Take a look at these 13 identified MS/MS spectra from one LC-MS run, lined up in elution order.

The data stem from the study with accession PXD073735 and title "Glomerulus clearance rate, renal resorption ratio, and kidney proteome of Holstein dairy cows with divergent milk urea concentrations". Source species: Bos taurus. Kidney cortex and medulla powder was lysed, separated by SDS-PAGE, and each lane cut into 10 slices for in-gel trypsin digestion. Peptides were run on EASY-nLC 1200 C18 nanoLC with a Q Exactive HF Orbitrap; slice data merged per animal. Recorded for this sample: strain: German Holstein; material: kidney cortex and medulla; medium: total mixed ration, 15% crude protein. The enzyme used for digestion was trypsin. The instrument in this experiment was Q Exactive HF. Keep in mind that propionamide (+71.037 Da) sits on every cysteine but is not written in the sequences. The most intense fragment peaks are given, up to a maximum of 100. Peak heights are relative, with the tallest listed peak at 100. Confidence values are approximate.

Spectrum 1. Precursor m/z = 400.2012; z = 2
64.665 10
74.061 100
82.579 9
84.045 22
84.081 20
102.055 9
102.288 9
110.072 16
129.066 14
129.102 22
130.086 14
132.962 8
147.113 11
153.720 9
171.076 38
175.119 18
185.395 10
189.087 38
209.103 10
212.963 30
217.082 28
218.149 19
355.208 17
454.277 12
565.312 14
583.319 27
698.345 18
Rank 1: TDEVHAK [almost certain, 99%]
Modified residues: none | Precursor error: +0.8 ppm
Fragment matches: 74.061 [a1] | 84.045 [imm(E-H2O)] | 84.081 [imm(K-NH3)] | 102.055 [imm(E)] | 110.072 [imm(H)] | 129.102 [y1-H2O] | 130.086 [y1-NH3] | 147.113 [y1] | 189.087 [a2] | 209.103 [internal HA] | 217.082 [b2] | 218.149 [y2] | 355.208 [y3] | 454.277 [y4] | 565.312 [y5-H2O] | 583.319 [y5] | 698.345 [y6]

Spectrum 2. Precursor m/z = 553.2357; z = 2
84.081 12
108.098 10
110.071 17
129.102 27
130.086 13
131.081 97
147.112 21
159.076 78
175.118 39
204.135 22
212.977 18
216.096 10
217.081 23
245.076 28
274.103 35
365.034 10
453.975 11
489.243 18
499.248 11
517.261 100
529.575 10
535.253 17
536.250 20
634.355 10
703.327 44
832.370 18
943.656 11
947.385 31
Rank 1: SADEGEPSEGK [almost certain, 99%]
Modified residues: none | Precursor error: -0.2 ppm
Fragment matches: 84.081 [imm(K-NH3)] | 129.102 [y1-H2O] | 130.086 [y1-NH3] | 131.081 [a2] | 147.112 [y1] | 159.076 [b2] | 204.135 [y2] | 217.081 [internal SE] | 245.076 [internal DE] | 274.103 [b3] | 499.248 [y5-H2O] | 517.261 [y5] | 703.327 [y7] | 832.370 [y8] | 947.385 [y9]

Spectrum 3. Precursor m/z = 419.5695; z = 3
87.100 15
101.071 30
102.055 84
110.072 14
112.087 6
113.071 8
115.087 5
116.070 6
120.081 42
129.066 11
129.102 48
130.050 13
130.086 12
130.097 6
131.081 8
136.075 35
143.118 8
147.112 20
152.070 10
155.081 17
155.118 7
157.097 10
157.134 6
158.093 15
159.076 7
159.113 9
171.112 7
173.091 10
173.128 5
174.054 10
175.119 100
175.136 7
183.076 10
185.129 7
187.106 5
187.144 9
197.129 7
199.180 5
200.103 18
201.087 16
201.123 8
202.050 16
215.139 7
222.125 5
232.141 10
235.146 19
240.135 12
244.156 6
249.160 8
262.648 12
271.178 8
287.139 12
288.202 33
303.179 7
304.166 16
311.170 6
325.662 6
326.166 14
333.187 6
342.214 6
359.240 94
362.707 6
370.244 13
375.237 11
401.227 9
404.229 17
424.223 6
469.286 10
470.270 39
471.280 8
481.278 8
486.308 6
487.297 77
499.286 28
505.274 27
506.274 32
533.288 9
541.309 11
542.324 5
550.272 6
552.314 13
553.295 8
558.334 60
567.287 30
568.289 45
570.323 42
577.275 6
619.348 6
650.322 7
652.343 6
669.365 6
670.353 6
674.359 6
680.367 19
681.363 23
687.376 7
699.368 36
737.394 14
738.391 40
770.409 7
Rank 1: KQLEAEAQALR [almost certain, 99%]
Modified residues: none | Precursor error: -1.4 ppm
Fragment matches: 101.071 [imm(Q)] | 102.055 [imm(E)] | 112.087 [imm(R-NH3)] | 120.081 [b2-H2O++] | 157.134 [internal AL-CO] | 158.093 [y1-NH3] | 173.091 [internal EA-CO] | 175.119 [y1] | 183.076 [internal EA-H2O] | 185.129 [internal AL] | 200.103 [internal AQ] | 201.087 [internal EA] | 240.135 [b2-NH3] | 244.156 [y4++] | 271.178 [y2-NH3] | 288.202 [y2] | 342.214 [y3-NH3] | 359.240 [y3] | 370.244 [b3] | 469.286 [y4-H2O] | 470.270 [y4-NH3] | 481.278 [b4-H2O] | 487.297 [y4] | 499.286 [b4] | 541.309 [y5-NH3] | 552.314 [b5-H2O] | 553.295 [b5-NH3] | 558.334 [y5] | 570.323 [b5] | 669.365 [y6-H2O] | 670.353 [y6-NH3] | 687.376 [y6] | 699.368 [b6] | 770.409 [b7]
Probable co-eluting peptide: VGIYTGAR, 2+, precursor 418.73. Ions: 157.097 [b2] | 303.179 [y3] | 567.287 [y5] | 680.367 [y6] | 737.394 [y7]

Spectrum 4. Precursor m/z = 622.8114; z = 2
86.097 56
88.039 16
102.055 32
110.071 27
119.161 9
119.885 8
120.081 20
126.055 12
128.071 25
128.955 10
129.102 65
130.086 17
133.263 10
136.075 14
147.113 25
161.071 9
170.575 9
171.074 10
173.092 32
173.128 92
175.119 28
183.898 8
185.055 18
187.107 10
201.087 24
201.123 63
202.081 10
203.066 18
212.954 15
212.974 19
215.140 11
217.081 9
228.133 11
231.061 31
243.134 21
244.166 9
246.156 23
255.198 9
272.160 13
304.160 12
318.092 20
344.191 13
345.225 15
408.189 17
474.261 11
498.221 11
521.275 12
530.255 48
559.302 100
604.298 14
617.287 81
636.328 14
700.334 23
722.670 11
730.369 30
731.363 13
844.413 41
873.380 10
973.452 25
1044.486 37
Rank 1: SIAENISPEER [almost certain, 99%]
Modified residues: none | Precursor error: +3.1 ppm
Fragment matches: 86.097 [imm(L/I)] | 102.055 [imm(E)] | 173.128 [a2] | 175.119 [y1] | 201.123 [b2] | 244.166 [a3] | 272.160 [b3] | 304.160 [y2] | 498.221 [b5-NH3] | 530.255 [y4] | 617.287 [y5] | 730.369 [y6] | 844.413 [y7] | 973.452 [y8] | 1044.486 [y9]

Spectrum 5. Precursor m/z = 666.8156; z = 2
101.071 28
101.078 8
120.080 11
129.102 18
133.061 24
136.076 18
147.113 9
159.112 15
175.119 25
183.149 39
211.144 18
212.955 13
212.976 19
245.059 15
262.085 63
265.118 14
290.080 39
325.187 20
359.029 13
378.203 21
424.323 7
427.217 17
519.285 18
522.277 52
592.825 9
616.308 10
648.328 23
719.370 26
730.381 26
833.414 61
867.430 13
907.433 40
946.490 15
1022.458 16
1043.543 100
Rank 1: DCPLNAEAVSSR [almost certain, 99%]
Modified residues: only the fixed ones | Precursor error: +2.0 ppm
Fragment matches: 175.119 [y1] | 183.149 [internal PL-CO] | 211.144 [internal PL] | 262.085 [a2] | 290.080 [b2] | 325.187 [internal PLN] | 519.285 [y5] | 522.277 [y10++] | 648.328 [y6] | 719.370 [y7] | 833.414 [y8] | 946.490 [y9] | 1043.543 [y10]

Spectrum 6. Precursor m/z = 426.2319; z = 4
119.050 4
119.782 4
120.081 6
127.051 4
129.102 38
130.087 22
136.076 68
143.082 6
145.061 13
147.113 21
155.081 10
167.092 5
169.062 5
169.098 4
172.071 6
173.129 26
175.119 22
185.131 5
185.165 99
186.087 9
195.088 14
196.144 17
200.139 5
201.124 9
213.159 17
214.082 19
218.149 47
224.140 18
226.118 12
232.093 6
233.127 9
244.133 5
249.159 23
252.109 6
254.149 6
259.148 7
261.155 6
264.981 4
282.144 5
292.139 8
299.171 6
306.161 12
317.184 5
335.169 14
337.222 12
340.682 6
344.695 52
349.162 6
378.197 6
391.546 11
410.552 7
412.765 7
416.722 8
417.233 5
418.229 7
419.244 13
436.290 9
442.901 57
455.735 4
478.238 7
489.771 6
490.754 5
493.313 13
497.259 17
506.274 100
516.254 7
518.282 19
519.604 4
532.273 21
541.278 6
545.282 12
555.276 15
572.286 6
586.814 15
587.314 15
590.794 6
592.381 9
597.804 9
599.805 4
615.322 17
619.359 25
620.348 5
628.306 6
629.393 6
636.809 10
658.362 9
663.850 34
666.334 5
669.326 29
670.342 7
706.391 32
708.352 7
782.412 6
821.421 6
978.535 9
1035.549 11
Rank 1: VIYPGHGPVIHNAEAK [almost certain, 99%]
Modified residues: none | Precursor error: -0.8 ppm
Fragment matches: 129.102 [y1-H2O] | 130.087 [y1-NH3] | 136.076 [imm(Y)] | 147.113 [y1] | 155.081 [internal PG] | 167.092 [internal GH-CO] | 185.165 [a2] | 186.087 [internal NA] | 195.088 [internal GH] | 200.139 [y2-H2O] | 201.124 [y2-NH3] | 213.159 [b2] | 218.149 [y2] | 252.109 [internal HN] | 254.149 [internal GPV] | 292.139 [internal PGH] | 335.169 [y6++] | 349.162 [internal PGHG] | 391.546 [y11+++] | 410.552 [y12+++] | 418.229 [y4] | 442.901 [y13+++] | 489.771 [y9++] | 497.259 [y14+++] | 518.282 [y10++] | 532.273 [y5] | 545.282 [internal PGHGPV] | 586.814 [y11++] | 587.314 [y11++ isotope] | 615.322 [y12++] | 663.850 [y13++] | 669.326 [y6] | 782.412 [y7] | 821.421 [b8] | 978.535 [y9] | 1035.549 [y10]
Probable co-eluting peptide: GSSLSIMR, 2+, precursor 425.73. Ions: 145.061 [b2] | 175.119 [y1] | 232.093 [b3] | 306.161 [y2] | 419.244 [y3] | 506.274 [y4] | 619.359 [y5] | 706.391 [y6]

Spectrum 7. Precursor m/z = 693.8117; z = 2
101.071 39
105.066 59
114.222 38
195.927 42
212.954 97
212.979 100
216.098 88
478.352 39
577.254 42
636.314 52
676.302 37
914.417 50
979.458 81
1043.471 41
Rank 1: SQQEFMLM[Oxidation]NSR [highly likely, 85%]
Modified residues: oxidation on M8 | Precursor error: +1.5 ppm
Fragment matches: 101.071 [imm(Q)] | 216.098 [b2] | 577.254 [y9-H2O++] | 636.314 [y5] | 914.417 [y7] | 1043.471 [y8]

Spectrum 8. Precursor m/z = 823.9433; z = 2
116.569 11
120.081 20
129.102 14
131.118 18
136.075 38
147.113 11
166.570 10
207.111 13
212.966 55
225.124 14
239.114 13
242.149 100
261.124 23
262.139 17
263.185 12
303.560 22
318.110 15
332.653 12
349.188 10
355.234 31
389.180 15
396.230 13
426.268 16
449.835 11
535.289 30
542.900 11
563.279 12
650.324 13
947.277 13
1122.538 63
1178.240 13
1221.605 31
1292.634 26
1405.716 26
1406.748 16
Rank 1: LQLAVSNSALDTCIK [almost certain, 99%]
Modified residues: only the fixed ones | Precursor error: +0.7 ppm
Fragment matches: 129.102 [y1-H2O] | 147.113 [y1] | 225.124 [b2-NH3] | 242.149 [b2] | 355.234 [b3] | 389.180 [internal TCI] | 426.268 [b4] | 535.289 [y4] | 650.324 [y5] | 1122.538 [y10] | 1221.605 [y11] | 1292.634 [y12] | 1405.716 [y13]

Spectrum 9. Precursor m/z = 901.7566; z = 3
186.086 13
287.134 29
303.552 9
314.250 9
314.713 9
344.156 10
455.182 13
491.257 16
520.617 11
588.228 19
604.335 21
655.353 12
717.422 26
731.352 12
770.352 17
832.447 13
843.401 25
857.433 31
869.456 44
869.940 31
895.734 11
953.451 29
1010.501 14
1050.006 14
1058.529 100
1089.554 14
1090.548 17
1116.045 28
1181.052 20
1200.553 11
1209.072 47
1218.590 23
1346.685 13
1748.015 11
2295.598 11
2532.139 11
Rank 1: TGQGEDPLSDELDKEQEDIINTTR [almost certain, 99%]
Modified residues: none | Precursor error: -1.4 ppm
Fragment matches: 186.086 [internal GQ] | 287.134 [b3] | 344.156 [b4] | 455.182 [b5-H2O] | 491.257 [y4] | 588.228 [b6] | 604.335 [y5] | 717.422 [y6] | 731.352 [y12++] | 832.447 [y7] | 953.451 [y16++] | 1050.006 [y18-NH3++] | 1058.529 [y18++] | 1089.554 [y9] | 1090.548 [y9 isotope] | 1116.045 [y19++] | 1200.553 [y21-NH3++] | 1209.072 [y21++] | 1218.590 [y10] | 1346.685 [y11]

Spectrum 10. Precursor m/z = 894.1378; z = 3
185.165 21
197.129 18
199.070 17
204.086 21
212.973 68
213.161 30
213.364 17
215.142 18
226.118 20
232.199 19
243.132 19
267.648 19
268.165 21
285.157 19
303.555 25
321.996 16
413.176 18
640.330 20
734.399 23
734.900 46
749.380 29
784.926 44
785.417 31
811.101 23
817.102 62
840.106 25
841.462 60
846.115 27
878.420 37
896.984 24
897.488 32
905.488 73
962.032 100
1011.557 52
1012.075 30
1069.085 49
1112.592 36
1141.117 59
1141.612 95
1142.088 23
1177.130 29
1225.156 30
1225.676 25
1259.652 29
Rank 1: GSSPAGSDVIQLTPQEVTVTLRPGDR [highly likely, 90%]
Modified residues: none | Precursor error: +3.3 ppm
Fragment matches: 185.165 [internal VI-CO] | 213.161 [internal VI] | 226.118 [internal PQ] | 734.399 [y13++] | 784.926 [y14++] | 817.102 [y23+++] | 841.462 [y15++] | 846.115 [y24+++] | 896.984 [y16-NH3++] | 897.488 [y16-NH3++ isotope] | 905.488 [y16++] | 962.032 [y17++] | 1011.557 [y18++] | 1069.085 [y19++] | 1112.592 [y20++] | 1141.117 [y21++] | 1141.612 [y21++ isotope] | 1225.156 [y23++] | 1225.676 [y11-NH3] | 1259.652 [y24-H2O++]

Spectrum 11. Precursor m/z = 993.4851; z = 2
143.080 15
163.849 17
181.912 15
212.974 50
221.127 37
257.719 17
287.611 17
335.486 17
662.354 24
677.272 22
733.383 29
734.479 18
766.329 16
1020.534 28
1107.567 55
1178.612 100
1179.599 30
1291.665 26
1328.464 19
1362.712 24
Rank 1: TFGCGSAIASSSLATEWVK [highly likely, 90%]
Modified residues: only the fixed ones | Precursor error: -0.4 ppm
Fragment matches: 221.127 [a2] | 662.354 [y5] | 677.272 [b7-H2O] | 733.383 [y6] | 1020.534 [y9] | 1107.567 [y10] | 1178.612 [y11] | 1291.665 [y12] | 1362.712 [y13]

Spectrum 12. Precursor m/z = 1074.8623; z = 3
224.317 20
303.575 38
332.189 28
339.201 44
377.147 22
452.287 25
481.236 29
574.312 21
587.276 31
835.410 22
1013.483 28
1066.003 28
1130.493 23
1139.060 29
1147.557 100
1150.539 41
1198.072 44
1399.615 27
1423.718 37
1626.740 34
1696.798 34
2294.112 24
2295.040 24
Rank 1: AM[Oxidation]ASPLQITPQTATVAFDNVHFEYIEGQK [highly likely, 90%]
Modified residues: oxidation on M2 | Precursor error: -1.6 ppm
Fragment matches: 332.189 [y3] | 339.201 [internal PLQ] | 377.147 [b4] | 452.287 [internal PLQI] | 574.312 [y5] | 587.276 [b6] | 1013.483 [y8] | 1139.060 [y20-NH3++] | 1147.557 [y20++] | 1150.539 [y9] | 1198.072 [y21++] | 1423.718 [y25++] | 1696.798 [y14] | 2294.112 [y20]

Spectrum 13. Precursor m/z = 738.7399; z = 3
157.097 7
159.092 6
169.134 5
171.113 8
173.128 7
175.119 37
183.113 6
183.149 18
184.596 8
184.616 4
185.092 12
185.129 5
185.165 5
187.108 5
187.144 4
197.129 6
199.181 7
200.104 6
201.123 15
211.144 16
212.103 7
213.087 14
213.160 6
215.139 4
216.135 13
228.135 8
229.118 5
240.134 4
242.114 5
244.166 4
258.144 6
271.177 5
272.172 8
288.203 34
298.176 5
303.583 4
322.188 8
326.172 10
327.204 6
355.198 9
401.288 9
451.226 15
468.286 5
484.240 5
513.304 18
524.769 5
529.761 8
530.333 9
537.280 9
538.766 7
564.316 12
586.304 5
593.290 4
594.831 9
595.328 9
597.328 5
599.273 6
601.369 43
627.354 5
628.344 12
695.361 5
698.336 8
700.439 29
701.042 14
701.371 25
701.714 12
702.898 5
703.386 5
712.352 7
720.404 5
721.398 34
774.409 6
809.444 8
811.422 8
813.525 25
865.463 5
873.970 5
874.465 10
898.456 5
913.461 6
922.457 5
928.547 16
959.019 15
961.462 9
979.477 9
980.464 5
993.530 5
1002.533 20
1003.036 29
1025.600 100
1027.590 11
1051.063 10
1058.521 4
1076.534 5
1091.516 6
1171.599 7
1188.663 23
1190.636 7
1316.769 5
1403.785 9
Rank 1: LPSGLEDVSKYPDLVAELLR [almost certain, 99%]
Modified residues: none | Precursor error: +1.6 ppm
Fragment matches: 157.097 [internal PS-CO] | 171.113 [internal GL] | 175.119 [y1] | 183.149 [a2] | 185.092 [internal PS] | 185.165 [internal LV-CO] | 187.108 [internal VS] | 201.123 [internal DL-CO] | 211.144 [b2] | 213.087 [internal PD] | 213.160 [internal LV] | 216.135 [internal SK] | 229.118 [internal DL] | 240.134 [internal SGL-H2O] | 242.114 [internal PSG] | 258.144 [internal SGL] | 271.177 [y2-NH3] | 288.203 [y2] | 298.176 [b3] | 326.172 [internal PDL] | 327.204 [a4] | 355.198 [b4] | 401.288 [y3] | 468.286 [b5] | 484.240 [internal PSGLE] | 513.304 [y9++] | 530.333 [y4] | 586.304 [b11-H2O++] | 594.831 [y10++] | 595.328 [y10++ isotope] | 597.328 [b6] | 601.369 [y5] | 700.439 [y6] | 701.042 [y19+++] | 701.371 [y19+++ isotope] | 712.352 [b7] | 809.444 [y14++] | 811.422 [b8] | 813.525 [y7] | 865.463 [y15-NH3++] | 873.970 [y15++] | 874.465 [y15++ isotope] | 898.456 [b9] | 928.547 [y8] | 959.019 [y17++] | 993.530 [y18-H2O++] | 1002.533 [y18++] | 1003.036 [y18++ isotope] | 1025.600 [y9] | 1051.063 [y19++] | 1171.599 [b11-H2O] | 1188.663 [y10] | 1316.769 [y11] | 1403.785 [y12]